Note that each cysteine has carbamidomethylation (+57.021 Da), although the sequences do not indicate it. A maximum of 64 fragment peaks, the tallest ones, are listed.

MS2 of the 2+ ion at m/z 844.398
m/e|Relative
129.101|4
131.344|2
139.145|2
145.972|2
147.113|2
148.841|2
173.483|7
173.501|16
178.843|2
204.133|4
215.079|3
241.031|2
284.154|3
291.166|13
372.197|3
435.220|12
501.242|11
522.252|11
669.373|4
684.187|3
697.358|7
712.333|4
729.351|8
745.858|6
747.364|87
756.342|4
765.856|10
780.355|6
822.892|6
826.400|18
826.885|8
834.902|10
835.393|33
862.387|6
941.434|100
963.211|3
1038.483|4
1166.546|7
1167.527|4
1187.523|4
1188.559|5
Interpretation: AGSREPVEDPQSGSSGK
Conf.: firm
Modified residues: none
Calculated mass: 1686.7809 Da
Matched intensity: 75%
Protein match: Leucine-rich repeat flightless-interacting protein 1 (Lrrfip1, Q3UZ39)
Protein positions: 612-628
Taxon: Mus musculus
Observed mass: 1686.781 Da
Ions assigned:
129.101 → y1-H2O+
147.113 → y1+
204.133 → y2+
291.166 → y3+
372.197 → b4+
435.220 → y5+
501.242 → b5+
522.252 → y6+
697.358 → b7+
729.351 → y8-H2O+
747.364 → y8+
780.355 → y15++
826.400 → b8+
835.393 → prec-H2O++
862.387 → y9+
941.434 → b9+
1038.483 → b10+
1166.546 → b11+

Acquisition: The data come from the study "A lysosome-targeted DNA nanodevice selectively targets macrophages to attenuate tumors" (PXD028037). The sample under study is from Mus musculus. Digest: trypsin. Fragmentation was carried out by HCD, with Orbitrap Fusion Lumos as the instrument.